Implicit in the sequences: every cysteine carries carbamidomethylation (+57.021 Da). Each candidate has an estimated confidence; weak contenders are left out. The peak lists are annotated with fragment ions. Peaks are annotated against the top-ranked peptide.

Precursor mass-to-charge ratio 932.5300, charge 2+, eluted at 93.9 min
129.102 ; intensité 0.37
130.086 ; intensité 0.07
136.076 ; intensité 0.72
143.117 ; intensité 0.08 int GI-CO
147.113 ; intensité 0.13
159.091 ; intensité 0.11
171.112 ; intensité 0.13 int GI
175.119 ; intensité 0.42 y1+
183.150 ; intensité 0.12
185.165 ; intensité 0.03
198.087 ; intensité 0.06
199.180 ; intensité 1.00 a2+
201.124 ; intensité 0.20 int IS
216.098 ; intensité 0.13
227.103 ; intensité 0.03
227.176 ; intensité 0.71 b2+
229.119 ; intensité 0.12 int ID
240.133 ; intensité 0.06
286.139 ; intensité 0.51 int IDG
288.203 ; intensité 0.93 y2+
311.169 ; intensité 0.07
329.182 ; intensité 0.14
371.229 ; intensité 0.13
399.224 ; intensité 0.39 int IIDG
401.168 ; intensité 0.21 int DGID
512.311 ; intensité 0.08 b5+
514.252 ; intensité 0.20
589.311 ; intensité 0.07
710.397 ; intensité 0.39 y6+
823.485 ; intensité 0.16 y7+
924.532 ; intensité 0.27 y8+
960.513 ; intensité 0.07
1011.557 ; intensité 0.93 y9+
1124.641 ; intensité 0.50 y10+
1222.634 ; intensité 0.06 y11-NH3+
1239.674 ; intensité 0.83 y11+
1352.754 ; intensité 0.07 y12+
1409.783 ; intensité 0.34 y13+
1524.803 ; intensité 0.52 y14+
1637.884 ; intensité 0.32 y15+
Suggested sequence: IIIDGIDISTLGLHDLR
Match confidence: high
Chemical formula: C83H142N22O26 | Explained intensity: 79% | Cleavages seen: 12 of 16

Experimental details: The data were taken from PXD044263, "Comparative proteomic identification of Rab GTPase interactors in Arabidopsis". Species of origin: Arabidopsis thaliana. Experimental condition: strain: Col-0; material: roots; treatment: naphthyl acetic acid; dose: 5 µM; time: 3 days after treatment (17 days growth); medium: 0.3x Murashige and Skoog, 1% sucrose, liquid; extract: anti-GFP co-immunoprecipitation of crosslinked microsomes. Enzymatic digestion was performed using trypsin. MS/MS acquired on Q Exactive.